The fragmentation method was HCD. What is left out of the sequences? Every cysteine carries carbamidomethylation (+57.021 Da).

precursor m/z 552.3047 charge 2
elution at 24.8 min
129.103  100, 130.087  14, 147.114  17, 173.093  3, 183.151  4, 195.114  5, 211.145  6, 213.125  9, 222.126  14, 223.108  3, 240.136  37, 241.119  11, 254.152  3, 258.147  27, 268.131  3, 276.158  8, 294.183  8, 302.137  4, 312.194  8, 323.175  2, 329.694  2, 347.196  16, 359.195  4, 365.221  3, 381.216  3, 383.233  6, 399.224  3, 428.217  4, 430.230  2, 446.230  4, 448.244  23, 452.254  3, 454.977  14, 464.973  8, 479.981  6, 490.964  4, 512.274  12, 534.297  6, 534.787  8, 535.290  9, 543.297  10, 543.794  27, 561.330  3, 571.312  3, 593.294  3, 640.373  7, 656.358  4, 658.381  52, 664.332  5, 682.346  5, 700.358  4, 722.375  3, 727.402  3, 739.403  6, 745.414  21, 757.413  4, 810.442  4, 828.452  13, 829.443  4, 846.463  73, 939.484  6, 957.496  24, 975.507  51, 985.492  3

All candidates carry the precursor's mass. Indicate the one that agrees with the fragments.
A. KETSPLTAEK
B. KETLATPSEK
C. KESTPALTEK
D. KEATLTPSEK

A, namely KETSPLTAEK. Matches among the b and y ions: 16 for A, 9 for B, 12 for C and 8 for D.

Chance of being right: 99%
Explained peaks:
- 129.103: y(1)-H2O
- 130.087: y(1)-NH3
- 147.114: y(1)
- 173.093: int. TA
- 183.151: int. PL-CO
- 211.145: int. PL
- 240.136: b(2)-H2O
- 241.119: b(2)-NH3
- 258.147: b(2)
- 276.158: y(2)
- 294.183: int. PLT-H2O
- 302.137: int. TAE
- 312.194: int. PLT
- 329.694: y(6) 2+
- 347.196: y(3)
- 359.195: b(3)
- 383.233: int. PLTA
- 399.224: int. TSPL
- 428.217: b(4)-H2O
- 430.230: y(4)-H2O
- 446.230: b(4)
- 448.244: y(4)
- 512.274: int. PLTAE
- 543.297: precursor-H2O 2+
- 543.794: precursor-NH3 2+
- 561.330: y(5)
- 640.373: y(6)-H2O
- 658.381: y(6)
- 727.402: y(7)-H2O
- 739.403: b(7)-H2O
- 745.414: y(7)
- 757.413: b(7)
- 810.442: b(8)-H2O
- 828.452: b(8)
- 829.443: y(8)-NH3
- 846.463: y(8)
- 939.484: b(9)-H2O
- 957.496: b(9)
- 975.507: y(9)